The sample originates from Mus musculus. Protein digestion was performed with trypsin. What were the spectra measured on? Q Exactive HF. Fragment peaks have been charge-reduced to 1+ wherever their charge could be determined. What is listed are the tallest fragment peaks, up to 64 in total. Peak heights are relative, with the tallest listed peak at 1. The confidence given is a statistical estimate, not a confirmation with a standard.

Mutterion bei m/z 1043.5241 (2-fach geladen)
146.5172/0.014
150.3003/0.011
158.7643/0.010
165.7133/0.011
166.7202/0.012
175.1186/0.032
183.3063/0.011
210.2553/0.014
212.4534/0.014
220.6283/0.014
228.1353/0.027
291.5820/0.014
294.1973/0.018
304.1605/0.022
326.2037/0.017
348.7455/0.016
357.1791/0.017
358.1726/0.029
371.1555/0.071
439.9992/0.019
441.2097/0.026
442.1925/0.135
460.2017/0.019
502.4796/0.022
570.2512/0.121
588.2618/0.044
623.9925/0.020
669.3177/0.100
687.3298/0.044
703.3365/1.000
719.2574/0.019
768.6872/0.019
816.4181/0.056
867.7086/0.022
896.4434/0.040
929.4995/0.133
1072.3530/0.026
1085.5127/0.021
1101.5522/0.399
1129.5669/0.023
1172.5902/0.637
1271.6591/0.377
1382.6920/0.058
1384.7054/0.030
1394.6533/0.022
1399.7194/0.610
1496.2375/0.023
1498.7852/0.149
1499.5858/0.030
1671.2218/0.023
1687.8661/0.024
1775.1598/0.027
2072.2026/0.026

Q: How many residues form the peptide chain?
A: Residues: 20.

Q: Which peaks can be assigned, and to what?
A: y1 at 175.1186, internal QV at 228.1353, y2 at 304.1605, internal AGDL at 357.1791, internal TGAQ at 358.1726, b4-H2O at 371.1555, b5-H2O at 442.1925, b5 at 460.2017, b6-H2O at 570.2512, b6 at 588.2618, b7-H2O at 669.3177, b7 at 687.3298, y6 at 703.3365, y7 at 816.4181, b9-H2O at 896.4434, y8 at 929.4995, y10 at 1101.5522, y11 at 1172.5902, y12 at 1271.6591, y13-NH3 at 1382.6920, y13 at 1399.7194, y14 at 1498.7852

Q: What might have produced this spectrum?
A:
#1 ETTGAQVQVAGDLLPNSTER (prob. 0.99)

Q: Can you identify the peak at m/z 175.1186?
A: Peak at m/z 175.1186, assigned y1: the last residue (R), charge 1+.

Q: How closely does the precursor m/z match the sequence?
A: The calculated m/z is 1043.5242, so the error is -0.1 ppm.

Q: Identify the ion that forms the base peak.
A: The ion y6 accounts for m/z 703.3365: the last 6 residues (PNSTER), charge 1+.

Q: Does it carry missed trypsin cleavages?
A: No missed sites.